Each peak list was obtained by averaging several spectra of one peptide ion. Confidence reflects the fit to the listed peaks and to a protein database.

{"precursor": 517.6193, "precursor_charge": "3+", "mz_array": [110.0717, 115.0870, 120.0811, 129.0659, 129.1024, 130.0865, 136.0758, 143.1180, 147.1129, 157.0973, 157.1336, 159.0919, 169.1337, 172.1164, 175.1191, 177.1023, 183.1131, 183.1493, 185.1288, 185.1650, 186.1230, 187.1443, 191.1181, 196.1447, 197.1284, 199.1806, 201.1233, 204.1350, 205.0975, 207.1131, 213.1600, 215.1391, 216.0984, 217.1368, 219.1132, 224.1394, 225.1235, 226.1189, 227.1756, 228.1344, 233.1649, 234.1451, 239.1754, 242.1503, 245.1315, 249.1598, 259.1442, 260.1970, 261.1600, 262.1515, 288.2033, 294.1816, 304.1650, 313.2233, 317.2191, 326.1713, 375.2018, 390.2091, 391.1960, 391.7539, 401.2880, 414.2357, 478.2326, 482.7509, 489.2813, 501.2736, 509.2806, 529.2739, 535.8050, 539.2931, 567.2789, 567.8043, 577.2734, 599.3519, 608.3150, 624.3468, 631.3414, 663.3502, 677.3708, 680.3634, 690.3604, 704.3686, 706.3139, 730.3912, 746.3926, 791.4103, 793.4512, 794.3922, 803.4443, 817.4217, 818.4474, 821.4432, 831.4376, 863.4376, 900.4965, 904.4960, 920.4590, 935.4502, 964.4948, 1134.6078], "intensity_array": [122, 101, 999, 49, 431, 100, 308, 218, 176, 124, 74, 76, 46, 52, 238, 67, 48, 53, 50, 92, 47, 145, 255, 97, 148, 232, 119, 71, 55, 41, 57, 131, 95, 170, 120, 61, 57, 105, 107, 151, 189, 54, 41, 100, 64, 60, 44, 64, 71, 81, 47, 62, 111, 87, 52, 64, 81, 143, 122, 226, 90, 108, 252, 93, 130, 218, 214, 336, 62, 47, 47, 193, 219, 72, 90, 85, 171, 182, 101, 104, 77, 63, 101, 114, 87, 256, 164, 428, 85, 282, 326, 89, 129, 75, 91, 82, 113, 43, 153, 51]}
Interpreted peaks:
147.1129 y1 +K
234.1451 y2 +S
478.2326 y4 +PM(+15.99)
663.3502 y6 +GK
794.3922 y7 +M
964.4948 y9 +GI
482.7509 y9^2
539.2931 y10^2 +L
1134.6078 y11 +G
567.8043 y11^2
624.3468 y12^2 +I
157.0973 b2 +VG
304.1650 b3 +F
130.0865 y1-NH3
414.2357 y4-CH4SO
599.3519 y6-CH4SO
730.3912 y7-CH4SO
900.4965 y9-CH4SO
535.8050 y11-CH4SO^2
129.1024 a2
228.1344 internal GLG
375.2018 internal GFIG
120.0811 F immonium
Best match: VGFIGLGIMGKPM(+15.99)SK - secure, 99%
Theoretical neutral mass: 1549.8360 Da | Matched intensity: 32% | Taxon: Escherichia coli

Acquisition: Derived from Escherichia coli. Tandem mass spectra were obtained by HCD.